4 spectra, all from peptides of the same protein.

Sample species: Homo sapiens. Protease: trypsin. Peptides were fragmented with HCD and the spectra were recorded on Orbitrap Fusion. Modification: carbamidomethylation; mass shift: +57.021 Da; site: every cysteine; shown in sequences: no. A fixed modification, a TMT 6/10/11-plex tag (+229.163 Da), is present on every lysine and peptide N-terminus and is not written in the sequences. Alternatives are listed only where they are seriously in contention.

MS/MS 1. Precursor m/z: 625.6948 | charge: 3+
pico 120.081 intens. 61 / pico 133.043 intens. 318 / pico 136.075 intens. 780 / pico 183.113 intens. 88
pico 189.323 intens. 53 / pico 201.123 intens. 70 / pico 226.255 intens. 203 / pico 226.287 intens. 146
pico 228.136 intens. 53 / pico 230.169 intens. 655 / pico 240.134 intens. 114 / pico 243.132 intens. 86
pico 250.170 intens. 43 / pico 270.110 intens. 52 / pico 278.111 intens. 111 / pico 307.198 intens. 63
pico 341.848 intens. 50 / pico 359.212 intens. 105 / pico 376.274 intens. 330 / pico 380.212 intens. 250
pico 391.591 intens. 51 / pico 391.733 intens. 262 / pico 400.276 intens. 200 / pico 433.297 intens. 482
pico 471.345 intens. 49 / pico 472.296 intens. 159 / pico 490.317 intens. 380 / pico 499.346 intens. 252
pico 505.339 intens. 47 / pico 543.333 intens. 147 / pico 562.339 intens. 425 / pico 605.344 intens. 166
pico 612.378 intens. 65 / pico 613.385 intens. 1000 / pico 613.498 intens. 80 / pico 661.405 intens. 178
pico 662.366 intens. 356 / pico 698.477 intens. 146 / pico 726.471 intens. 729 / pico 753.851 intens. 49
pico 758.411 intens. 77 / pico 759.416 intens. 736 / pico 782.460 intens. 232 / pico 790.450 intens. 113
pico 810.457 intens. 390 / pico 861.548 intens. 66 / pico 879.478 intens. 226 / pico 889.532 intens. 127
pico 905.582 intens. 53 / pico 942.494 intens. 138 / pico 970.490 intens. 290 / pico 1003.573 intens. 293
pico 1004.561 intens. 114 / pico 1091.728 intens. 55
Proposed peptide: GLVNLYNLPGDNK [99%]
Matched peaks:
  136.075 imm Y
  228.136 int NL
  230.169 tag ion
  270.110 int PGD
  278.111 int YN
  376.274 y1
  380.212 y5(2+)
  400.276 b2
  471.345 a3
  490.317 y2
  499.346 b3
  605.344 y3
  613.385 b4
  662.366 y4
  698.477 a5
  726.471 b5
  759.416 y5
  889.532 b6
  1003.573 b7

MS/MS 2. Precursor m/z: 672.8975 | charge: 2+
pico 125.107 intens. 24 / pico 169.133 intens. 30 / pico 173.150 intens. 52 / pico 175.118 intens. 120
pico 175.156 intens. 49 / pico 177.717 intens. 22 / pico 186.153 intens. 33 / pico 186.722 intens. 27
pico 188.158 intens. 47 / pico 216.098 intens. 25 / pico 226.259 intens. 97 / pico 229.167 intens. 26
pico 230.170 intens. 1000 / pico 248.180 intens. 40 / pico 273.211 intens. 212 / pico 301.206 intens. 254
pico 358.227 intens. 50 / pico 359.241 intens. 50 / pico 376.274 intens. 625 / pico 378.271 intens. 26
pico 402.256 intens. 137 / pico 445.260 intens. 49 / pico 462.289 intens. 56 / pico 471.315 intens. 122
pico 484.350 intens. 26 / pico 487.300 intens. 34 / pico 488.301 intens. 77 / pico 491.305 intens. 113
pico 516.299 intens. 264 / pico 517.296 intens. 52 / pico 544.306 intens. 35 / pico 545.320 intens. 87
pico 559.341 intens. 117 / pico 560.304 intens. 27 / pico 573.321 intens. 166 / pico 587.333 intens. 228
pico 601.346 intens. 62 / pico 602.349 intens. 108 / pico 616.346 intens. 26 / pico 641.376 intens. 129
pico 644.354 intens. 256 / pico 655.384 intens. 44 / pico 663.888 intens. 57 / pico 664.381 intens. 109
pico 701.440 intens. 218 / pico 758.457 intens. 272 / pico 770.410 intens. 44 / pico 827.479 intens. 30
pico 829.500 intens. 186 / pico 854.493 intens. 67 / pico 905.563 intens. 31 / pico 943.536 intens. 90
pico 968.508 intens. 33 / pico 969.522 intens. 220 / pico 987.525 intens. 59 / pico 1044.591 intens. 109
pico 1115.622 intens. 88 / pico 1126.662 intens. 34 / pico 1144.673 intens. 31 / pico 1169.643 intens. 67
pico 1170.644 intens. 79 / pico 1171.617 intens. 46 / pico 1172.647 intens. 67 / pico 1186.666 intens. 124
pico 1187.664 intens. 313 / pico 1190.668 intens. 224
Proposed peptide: ATNAGPLDK [99%]
Matched peaks:
  216.098 int TN
  230.170 tag ion
  273.211 a1
  301.206 b1
  376.274 y1
  402.256 b2
  488.301 a3
  491.305 y2
  516.299 b3
  559.341 a4
  587.333 b4
  644.354 b5
  663.888 precursor-H2O(2+)
  664.381 precursor-NH3(2+)
  701.440 y4
  758.457 y5
  829.500 y6
  854.493 b7
  943.536 y7
  969.522 b8
  1044.591 y8

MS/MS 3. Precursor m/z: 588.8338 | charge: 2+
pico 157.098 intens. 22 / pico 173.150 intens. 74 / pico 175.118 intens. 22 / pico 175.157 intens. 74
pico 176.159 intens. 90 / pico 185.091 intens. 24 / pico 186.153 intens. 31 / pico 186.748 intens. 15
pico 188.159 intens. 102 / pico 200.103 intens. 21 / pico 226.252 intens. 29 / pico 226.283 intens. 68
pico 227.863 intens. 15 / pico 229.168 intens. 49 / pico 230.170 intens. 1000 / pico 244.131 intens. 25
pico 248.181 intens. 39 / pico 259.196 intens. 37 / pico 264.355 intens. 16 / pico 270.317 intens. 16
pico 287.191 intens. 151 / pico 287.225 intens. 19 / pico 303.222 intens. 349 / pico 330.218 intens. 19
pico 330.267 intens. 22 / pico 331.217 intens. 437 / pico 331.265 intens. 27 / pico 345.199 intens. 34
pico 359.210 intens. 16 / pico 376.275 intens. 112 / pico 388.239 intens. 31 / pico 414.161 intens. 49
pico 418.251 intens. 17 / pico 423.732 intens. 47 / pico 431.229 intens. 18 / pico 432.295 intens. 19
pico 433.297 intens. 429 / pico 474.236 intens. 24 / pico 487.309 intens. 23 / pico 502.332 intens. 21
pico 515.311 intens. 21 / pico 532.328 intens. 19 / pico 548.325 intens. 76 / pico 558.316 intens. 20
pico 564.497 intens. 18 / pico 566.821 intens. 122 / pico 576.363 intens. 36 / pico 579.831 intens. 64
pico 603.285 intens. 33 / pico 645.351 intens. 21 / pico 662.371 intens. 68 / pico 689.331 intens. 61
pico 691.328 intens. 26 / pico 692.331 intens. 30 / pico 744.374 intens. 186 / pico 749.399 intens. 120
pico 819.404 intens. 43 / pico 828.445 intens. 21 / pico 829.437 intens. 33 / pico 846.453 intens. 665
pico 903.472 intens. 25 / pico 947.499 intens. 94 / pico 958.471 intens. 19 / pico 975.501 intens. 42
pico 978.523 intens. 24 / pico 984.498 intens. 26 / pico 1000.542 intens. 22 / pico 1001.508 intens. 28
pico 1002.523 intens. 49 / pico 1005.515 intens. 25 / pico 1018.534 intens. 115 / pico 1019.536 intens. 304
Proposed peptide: TPSNDGK [99%]
Matched peaks:
  157.098 int PS-CO
  185.091 int PS
  230.170 tag ion
  303.222 a1
  331.217 b1
  376.275 y1
  414.161 int PSND
  423.732 y6(2+)
  433.297 y2
  487.309 a3
  515.311 b3
  548.325 y3
  579.831 precursor-H2O(2+)
  645.351 y4-NH3
  662.371 y4
  744.374 b5
  749.399 y5
  828.445 y6-H2O
  829.437 y6-NH3
  846.453 y6

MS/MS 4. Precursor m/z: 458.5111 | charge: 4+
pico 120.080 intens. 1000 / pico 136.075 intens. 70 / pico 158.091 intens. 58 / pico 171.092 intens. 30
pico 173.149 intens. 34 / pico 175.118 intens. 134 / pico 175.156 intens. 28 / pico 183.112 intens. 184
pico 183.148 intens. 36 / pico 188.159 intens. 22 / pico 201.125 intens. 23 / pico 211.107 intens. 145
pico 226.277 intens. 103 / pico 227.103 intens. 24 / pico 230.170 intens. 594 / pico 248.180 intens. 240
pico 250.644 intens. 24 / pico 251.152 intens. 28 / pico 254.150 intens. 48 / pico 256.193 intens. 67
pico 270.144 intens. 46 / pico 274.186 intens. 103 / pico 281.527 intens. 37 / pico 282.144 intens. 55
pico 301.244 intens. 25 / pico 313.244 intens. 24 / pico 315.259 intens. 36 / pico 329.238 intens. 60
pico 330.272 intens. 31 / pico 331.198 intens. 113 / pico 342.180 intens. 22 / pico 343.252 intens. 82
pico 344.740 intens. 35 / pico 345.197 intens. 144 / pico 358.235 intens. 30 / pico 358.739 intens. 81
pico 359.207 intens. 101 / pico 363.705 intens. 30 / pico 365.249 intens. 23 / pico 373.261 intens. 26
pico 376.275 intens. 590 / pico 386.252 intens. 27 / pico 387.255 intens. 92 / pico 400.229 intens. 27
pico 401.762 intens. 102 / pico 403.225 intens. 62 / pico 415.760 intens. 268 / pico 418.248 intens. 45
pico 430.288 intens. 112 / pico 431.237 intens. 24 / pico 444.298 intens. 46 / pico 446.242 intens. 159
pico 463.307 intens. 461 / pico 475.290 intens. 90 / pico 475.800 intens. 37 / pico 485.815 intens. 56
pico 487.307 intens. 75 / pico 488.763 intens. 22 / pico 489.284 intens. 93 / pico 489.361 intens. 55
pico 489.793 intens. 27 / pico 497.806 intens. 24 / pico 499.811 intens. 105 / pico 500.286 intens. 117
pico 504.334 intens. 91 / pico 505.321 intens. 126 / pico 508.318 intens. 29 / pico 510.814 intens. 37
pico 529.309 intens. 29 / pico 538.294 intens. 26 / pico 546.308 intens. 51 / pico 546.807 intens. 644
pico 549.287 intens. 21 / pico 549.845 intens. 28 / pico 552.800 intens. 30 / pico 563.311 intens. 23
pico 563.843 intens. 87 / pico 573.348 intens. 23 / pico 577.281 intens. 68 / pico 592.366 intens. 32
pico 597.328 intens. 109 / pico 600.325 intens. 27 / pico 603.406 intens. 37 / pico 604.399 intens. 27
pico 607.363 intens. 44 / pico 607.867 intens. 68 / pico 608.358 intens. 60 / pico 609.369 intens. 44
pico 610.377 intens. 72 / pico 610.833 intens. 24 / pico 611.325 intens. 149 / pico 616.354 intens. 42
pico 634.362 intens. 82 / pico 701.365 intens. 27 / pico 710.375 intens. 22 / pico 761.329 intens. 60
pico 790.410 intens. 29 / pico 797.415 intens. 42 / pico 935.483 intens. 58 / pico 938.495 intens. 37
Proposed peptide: EKNFDEFSK [99%]
Matched peaks:
  120.080 imm F
  230.170 tag ion
  358.739 b2(2+)
  376.275 y1
  415.760 b3(2+)
  463.307 y2
  538.294 b5-NH3(2+)
  546.807 b5(2+)
  592.366 y3-H2O
  610.377 y3
  611.325 b6(2+)

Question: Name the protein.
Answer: Mediator of RNA polymerase II transcription subunit 1 (MED1, Q15648).